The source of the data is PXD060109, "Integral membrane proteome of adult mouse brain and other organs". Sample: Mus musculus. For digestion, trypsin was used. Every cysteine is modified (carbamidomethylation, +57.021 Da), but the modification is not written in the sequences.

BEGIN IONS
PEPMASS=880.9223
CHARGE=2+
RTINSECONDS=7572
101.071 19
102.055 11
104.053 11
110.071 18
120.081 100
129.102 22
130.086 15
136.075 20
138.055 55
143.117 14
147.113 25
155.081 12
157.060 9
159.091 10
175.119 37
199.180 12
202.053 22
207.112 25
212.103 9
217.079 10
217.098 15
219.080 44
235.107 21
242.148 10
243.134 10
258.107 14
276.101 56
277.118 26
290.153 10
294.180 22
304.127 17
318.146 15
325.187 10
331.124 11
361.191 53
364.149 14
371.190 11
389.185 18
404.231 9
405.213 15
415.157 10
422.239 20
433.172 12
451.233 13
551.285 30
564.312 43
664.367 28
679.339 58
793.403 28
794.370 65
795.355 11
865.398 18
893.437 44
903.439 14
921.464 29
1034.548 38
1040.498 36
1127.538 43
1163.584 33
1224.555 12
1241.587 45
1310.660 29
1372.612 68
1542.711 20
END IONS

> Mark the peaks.
147.113	y1
294.180	y2
422.239	y3
551.285	y4
664.367	y5
793.403	y6
921.464	y7
1034.548	y8
1163.584	y9
1310.660	y10
235.107	b2
129.102	y1-H2O
130.086	y1-NH3
404.231	y3-H2O
405.213	y3-NH3
217.098	b2-H2O
304.127	b3-H2O
433.172	b4-H2O
207.112	a2
364.149	internal SEF
371.190	internal ELQ
101.071	immonium Q
102.055	immonium E
120.081	immonium F

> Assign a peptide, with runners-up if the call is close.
{"FSSEFELQQ[Deamidated]LEQFK": 0.90, "FSSEFELQ[Deamidated]QLEQFK": 0.05}
The peaks do not settle the modification site.

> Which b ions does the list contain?
b2.

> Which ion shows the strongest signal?
m/z 120.081, ion immonium F, the immonium ion of phenylalanine.

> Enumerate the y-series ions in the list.
y1, y2, y3, y4, y5, y6, y7, y8, y9 and y10.